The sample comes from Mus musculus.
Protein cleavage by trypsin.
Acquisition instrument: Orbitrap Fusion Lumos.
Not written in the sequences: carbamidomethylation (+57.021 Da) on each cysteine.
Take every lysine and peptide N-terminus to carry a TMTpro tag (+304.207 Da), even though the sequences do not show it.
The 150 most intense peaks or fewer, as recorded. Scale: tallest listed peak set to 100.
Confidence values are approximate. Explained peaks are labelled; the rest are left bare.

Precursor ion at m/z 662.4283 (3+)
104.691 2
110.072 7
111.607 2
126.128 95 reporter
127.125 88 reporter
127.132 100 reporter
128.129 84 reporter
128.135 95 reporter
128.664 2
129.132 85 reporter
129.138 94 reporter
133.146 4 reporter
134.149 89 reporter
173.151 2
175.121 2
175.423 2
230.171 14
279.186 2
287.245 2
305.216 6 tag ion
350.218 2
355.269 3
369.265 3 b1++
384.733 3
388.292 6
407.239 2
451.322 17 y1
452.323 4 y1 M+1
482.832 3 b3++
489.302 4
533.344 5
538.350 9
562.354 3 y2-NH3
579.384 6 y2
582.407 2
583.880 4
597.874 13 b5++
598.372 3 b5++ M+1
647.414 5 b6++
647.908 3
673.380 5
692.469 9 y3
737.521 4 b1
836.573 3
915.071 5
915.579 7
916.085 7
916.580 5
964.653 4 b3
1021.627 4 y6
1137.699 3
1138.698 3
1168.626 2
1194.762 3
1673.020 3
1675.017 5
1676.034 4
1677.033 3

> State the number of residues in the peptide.
Number of residues: 9.

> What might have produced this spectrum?
KVQTEVLQK [99%]

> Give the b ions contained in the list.
b1, b3, b5 and b6.

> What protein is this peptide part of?
Probable rRNA-processing protein EBP2 (Ebna1bp2, Q9D903), residues 179 to 187.

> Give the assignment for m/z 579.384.
m/z 579.384 represents y2, namely the last 2 residues (QK), charge 1+.